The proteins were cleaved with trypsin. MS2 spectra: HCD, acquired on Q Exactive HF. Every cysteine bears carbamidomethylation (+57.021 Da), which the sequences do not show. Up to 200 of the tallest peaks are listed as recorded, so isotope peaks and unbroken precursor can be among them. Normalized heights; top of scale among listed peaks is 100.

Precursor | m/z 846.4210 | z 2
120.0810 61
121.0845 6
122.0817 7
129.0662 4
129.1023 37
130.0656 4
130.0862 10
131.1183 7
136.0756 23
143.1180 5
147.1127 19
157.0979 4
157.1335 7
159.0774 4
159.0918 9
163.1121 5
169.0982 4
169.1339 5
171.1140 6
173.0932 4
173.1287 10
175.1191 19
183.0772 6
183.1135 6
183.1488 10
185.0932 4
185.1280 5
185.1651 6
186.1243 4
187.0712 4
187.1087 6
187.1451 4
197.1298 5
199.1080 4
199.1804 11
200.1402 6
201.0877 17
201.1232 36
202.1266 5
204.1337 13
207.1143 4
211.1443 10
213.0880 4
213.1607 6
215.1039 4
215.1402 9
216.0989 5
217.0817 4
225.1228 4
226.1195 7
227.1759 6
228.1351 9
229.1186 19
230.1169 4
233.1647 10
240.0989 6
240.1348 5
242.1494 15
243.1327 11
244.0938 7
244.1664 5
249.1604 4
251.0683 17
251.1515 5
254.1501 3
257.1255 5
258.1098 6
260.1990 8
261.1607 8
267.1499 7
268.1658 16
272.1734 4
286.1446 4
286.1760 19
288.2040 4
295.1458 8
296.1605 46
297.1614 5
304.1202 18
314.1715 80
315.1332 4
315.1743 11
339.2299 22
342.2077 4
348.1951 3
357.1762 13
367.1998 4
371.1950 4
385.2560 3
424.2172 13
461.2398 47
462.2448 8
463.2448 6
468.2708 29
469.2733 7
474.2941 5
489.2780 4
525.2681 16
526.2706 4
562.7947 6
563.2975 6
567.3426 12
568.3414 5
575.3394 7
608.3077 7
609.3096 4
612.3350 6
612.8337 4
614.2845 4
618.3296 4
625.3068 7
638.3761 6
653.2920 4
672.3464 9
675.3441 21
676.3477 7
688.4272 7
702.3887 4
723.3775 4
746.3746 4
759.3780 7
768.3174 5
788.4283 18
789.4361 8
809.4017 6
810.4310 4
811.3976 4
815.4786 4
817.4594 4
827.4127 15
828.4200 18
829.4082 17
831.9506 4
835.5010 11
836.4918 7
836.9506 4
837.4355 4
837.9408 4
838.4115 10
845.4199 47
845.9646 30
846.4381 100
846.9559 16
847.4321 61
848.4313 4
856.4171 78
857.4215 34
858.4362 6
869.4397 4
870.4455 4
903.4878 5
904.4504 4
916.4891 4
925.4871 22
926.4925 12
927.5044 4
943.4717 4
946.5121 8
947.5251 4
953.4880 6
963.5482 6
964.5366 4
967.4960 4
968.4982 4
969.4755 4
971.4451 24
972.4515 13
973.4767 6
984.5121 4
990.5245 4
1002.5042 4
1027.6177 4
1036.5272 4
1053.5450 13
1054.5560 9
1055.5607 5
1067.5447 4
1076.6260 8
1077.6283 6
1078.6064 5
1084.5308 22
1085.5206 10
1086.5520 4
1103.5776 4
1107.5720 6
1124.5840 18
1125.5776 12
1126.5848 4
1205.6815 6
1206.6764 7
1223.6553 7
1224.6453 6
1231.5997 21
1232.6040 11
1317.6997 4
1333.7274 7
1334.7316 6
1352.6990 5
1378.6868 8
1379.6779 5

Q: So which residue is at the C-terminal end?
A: Lysine [K].

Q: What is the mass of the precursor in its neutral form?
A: With 1.00728 as the proton mass, (m/z − 1.00728) × 2 = 1690.827 Da.

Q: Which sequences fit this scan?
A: (ac)-ASLFFIDPSFTGYGK, almost certain

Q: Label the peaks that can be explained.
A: immonium F = 120.0810 | immonium F M+1 = 121.0845 | y1-18 = 129.1023 | y1-17 = 130.0862 | immonium Y = 136.0756 | y1 = 147.1127 | internal-PS-28 = 157.0979 | internal-TG = 159.0774 | a2 = 173.0932 | internal-SL-28 = 173.1287 | b2-18 = 183.0772 | internal-SL-18 = 183.1135 | internal-PS = 185.0932 | y2-18 = 186.1243 | y2-17 = 187.1087 | b2 = 201.0877 | internal-SL = 201.1232 | internal-SL M+1 = 202.1266 | y2 = 204.1337 | internal-DP = 213.0880 | internal-ID = 229.1186 | internal-LF-28 = 233.1647 | internal-LF = 261.1607 | internal-FF-28 = 267.1499 | a3 = 286.1760 | internal-FF = 295.1458 | b3-18 = 296.1605 | b3-18 M+1 = 297.1614 | b3 = 314.1715 | b3 M+1 = 315.1743 | y3 = 367.1998 | y4 = 424.2172 | b4 = 461.2398 | b4 M+1 = 462.2448 | y5 = 525.2681 | y5 M+1 = 526.2706 | b5 = 608.3077 | b5 M+1 = 609.3096 | internal-PSFTGY = 653.2920 | y13^2 = 746.3746 | y7 = 759.3780 | y8-18 = 838.4115 | y8 = 856.4171 | y8 M+1 = 857.4215 | y9 = 971.4451 | y9 M+1 = 972.4515 | b9-18 = 1002.5042 | y10 = 1084.5308 | y11 = 1231.5997 | y11 M+1 = 1232.6040 | y12 = 1378.6868

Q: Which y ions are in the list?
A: y1, y2, y3, y4, y5, y7, y8, y9, y10, y11, y12 and y13.

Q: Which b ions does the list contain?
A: b2, b3, b4 and b5.

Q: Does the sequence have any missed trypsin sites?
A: No.